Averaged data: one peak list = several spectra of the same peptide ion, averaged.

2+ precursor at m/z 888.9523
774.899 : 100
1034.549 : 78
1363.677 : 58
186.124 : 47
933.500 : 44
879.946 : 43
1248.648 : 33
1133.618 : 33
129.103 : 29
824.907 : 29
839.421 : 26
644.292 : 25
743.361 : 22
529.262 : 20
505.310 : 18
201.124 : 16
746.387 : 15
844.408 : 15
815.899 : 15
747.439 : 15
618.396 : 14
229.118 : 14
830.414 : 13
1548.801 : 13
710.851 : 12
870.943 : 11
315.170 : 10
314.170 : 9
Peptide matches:
1. VEGKDDVTGEELTTRK 0.99
Modified residues: none
Molecular formula: C73H125N21O30
Calculated monoisotopic mass: 1775.8901 Da
Share of listed intensity explained: 92%
Bond coverage: 12 of 15
Source protein: Adenylate kinase (adk, P69441)
Species: Escherichia coli
Marked peaks: 505.310 y4+, 618.396 y5+, 747.439 y6+, 933.500 y8+, 1034.549 y9+, 1133.618 y10+, 1248.648 y11+, 1363.677 y12+, 746.387 y13++, 1548.801 y14+, 774.899 y14++, 839.421 y15++, 229.118 b2+, 529.262 b5+, 644.292 b6+, 743.361 b7+, 844.408 b8+, 815.899 b15++, 129.103 y1-H2O+, 830.414 y15-H2O++, 201.124 a2+, 879.946 precursor-H2O++, 186.124 internal GK, 315.170 internal EGK

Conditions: The sample was prepared from Escherichia coli. Frag. method: HCD.